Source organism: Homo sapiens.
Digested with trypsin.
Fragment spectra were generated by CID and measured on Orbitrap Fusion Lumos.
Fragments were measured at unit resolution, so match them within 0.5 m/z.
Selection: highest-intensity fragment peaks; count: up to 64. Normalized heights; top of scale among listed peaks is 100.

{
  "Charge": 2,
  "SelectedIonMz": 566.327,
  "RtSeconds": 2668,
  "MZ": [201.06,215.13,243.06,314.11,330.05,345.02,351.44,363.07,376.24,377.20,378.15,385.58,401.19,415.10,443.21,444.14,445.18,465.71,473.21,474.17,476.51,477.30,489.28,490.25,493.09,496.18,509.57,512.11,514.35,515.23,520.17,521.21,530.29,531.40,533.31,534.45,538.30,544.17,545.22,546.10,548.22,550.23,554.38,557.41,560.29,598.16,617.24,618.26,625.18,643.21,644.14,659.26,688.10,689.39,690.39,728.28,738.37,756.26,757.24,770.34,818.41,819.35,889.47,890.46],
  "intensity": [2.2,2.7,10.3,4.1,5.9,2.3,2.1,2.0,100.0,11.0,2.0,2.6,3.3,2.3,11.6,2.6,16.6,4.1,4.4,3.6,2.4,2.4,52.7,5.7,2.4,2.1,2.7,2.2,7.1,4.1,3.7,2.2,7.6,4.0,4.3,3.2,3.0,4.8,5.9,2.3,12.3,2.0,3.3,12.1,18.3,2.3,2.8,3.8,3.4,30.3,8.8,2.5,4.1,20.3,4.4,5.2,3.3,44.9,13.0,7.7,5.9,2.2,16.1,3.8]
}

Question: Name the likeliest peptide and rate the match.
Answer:
1. IEAEEAIK(tmt): almost certain, 99%

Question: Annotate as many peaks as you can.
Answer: 215.13 a2; 243.06 b2; 314.11 b3; 376.24 y1; 377.20 y1 M+1; 443.21 b4; 444.14 b4 M+1; 445.18 y6^2; 489.28 y2; 490.25 y2 M+1; 544.17 a5; 557.41 parent-18^2; 560.29 y3; 625.18 b6-18; 643.21 b6; 644.14 b6 M+1; 689.39 y4; 690.39 y4 M+1; 728.28 a7; 738.37 b7-18; 756.26 b7; 757.24 b7 M+1; 818.41 y5; 819.35 y5 M+1; 889.47 y6; 890.46 y6 M+1

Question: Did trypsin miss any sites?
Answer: None were missed.

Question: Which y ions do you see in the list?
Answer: y1, y2, y3, y4, y5 and y6.

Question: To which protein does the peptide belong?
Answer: ELAV-like protein 4 (ELAVL4, P26378), residues 189 to 196 (other genes whose proteins hold it: 2).

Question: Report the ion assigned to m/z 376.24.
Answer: m/z 376.24 represents y1, namely the last residue (K), charge 1+.